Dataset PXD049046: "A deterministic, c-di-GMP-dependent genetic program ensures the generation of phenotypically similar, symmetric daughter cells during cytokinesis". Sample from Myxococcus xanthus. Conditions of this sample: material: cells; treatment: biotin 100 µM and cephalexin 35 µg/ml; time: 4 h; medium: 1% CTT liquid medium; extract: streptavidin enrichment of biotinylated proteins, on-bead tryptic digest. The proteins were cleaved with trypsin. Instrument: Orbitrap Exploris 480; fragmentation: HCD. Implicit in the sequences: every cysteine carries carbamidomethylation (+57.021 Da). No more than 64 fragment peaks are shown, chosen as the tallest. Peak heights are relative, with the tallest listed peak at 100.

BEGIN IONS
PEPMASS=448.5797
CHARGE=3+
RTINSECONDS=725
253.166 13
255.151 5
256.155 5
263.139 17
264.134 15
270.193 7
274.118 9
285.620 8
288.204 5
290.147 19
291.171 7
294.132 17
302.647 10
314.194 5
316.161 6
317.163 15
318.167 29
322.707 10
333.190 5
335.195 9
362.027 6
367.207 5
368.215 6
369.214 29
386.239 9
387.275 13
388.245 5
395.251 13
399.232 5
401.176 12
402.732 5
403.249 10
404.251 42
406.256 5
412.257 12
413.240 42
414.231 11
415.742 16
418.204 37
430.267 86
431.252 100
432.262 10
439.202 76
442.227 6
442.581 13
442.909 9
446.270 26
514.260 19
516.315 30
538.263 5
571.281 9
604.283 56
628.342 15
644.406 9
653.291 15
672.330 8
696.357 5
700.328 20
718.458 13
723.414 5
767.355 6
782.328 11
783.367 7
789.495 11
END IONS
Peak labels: y2 +LR = 288.204, y3 +V = 387.275, y4 +E = 516.315, y5 +K = 644.406, y5(2+) = 322.707, y7(2+) +GE = 415.742, b2 +RI = 270.193, b3 +E = 399.232, b4 +D = 514.260, b5 +G = 571.281, b6 +E = 700.328, y5-NH3(2+) = 314.194, b2-NH3 = 253.166, a6 = 672.330, p-H2O(3+) = 442.581, p-NH3(3+) = 442.909
Call: RIEDGEKEVLR
Certainty: 0.99
Other possibilities: n/a
PTMs: none | Formula: C56H98N18O20 | Theoretical neutral mass: 1342.7205 Da | Mass error: -2.4 ppm | Share of listed intensity explained: 18% | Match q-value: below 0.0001 | Observed mass: 1342.717 Da | Order not shown by the fragments: R1-I2, L10-R11